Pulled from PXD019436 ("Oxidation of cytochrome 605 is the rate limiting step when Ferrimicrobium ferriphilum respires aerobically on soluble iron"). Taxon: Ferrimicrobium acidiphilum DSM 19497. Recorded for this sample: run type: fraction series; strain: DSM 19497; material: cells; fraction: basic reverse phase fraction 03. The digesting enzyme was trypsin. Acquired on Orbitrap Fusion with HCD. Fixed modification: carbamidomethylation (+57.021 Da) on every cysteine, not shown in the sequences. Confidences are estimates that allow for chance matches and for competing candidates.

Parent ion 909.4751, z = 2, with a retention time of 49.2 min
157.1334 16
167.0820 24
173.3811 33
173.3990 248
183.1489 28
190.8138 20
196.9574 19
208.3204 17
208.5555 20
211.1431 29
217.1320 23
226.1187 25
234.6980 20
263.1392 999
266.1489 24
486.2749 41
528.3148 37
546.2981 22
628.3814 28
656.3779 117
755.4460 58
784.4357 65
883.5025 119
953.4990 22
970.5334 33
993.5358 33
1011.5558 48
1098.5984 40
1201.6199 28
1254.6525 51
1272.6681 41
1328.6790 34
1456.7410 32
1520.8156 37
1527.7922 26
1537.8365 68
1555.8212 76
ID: GAPLFGLGAVQSSSPSVPF [99%]
Mods: none | Backbone bonds with an ion: 10 of 18 | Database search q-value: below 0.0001 | Protein: IgGFc-binding protein N-terminal domain-containing protein (FEAC_00790, A0A0D8FYY6) | Neutral mass: 1816.936 Da | Cleavage: one end was not made by the enzyme
Annotation:
y2: 263.14
y5: 546.30
b3: 226.12
b5: 486.27
b7: 656.38
b9: 784.44
b10: 883.50
b11: 1011.56
b12: 1098.60
b14: 1272.67
b16: 1456.74
b17: 1555.82
b11-H2O: 993.54
b14-H2O: 1254.65
a7: 628.38
int PL-CO: 183.15
int PL: 211.14
int PLFGL: 528.31